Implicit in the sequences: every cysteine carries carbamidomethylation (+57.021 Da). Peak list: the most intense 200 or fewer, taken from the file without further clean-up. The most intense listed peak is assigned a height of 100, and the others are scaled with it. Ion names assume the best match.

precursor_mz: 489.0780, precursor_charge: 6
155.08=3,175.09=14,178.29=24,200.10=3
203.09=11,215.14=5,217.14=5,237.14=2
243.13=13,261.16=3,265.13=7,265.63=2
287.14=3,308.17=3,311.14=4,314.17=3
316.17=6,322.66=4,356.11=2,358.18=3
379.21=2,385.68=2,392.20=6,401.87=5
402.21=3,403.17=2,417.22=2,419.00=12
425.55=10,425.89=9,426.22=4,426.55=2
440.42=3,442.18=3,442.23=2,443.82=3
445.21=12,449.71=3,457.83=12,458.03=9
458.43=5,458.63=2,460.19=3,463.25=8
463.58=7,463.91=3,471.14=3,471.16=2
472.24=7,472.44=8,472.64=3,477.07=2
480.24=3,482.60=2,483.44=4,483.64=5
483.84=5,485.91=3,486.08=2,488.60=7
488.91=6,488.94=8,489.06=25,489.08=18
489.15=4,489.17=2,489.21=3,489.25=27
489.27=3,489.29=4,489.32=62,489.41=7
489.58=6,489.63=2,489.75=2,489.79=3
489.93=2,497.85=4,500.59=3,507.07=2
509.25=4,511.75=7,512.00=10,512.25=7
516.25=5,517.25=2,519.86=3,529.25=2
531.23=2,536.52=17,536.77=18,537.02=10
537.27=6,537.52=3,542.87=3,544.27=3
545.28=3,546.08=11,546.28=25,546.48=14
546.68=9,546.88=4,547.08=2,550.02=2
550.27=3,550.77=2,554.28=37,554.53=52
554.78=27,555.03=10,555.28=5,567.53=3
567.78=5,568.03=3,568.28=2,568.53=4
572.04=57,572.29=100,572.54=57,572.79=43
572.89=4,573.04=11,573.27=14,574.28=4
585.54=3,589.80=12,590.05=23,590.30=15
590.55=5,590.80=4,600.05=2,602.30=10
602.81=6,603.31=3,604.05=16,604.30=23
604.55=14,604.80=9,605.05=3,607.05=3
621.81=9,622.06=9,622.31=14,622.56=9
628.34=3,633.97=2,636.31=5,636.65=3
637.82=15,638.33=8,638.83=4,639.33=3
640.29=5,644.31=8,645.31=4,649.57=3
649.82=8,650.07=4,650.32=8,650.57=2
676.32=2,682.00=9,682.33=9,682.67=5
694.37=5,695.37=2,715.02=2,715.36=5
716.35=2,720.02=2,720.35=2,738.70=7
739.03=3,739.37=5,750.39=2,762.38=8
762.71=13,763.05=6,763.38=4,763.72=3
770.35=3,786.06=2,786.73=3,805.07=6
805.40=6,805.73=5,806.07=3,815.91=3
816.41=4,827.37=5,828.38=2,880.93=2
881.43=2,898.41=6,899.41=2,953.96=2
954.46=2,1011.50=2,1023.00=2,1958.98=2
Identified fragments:
| m/z | ion |
|---|---|
| 261.16 | y3 +GGK |
| 816.41 | y15^2+ |
| 880.93 | y16^2+ +E |
| 1023.00 | y18^2+ +HF |
| 762.71 | y21^3+ +AAV |
| 203.09 | b2 +AM |
| 316.17 | b3 +I |
| 445.21 | b4 +E |
| 516.25 | b5 +A |
| 573.27 | b6 +G |
| 644.31 | b7 +A |
| 649.82 | b13^2+ |
| 750.39 | y14-17^2+ |
| 175.09 | a2 |
| 417.22 | a4 |
| 545.28 | a6 |
| 486.08 | precursor-18^6+ |
| 489.08 | precursor^6+ |
| 517.25 | b5 isotope |
| 574.28 | b6 isotope |
| 645.31 | b7 isotope |
| 650.32 | b13^2+ isotope |
| 763.05 | y21^3+ isotope |
| 763.38 | y21^3+ 2nd isotope |
| 763.72 | y21^3+ 3rd isotope |
| 881.43 | y16^2+ isotope |
Best hit: AMIEAGAAAVHFEDQLASVKKCGHM[Oxidation]GGK
Estimated confidence: good
Mass error: +6.8 ppm
Cleavages seen: 10 of 27
Protein match: Isocitrate lyase (aceA, P0A9G6)
Protein positions: 174-201
Residues whose order the peaks leave open: A1-M2, A8-V10, H11-F12, D14-M25, G26-K28

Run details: The sample under study is from Escherichia coli. The sample: fraction: peptide SEC fraction 7. Digest: trypsin. The mass spectrometer used was Orbitrap Fusion Lumos, with HCD as the fragmentation method.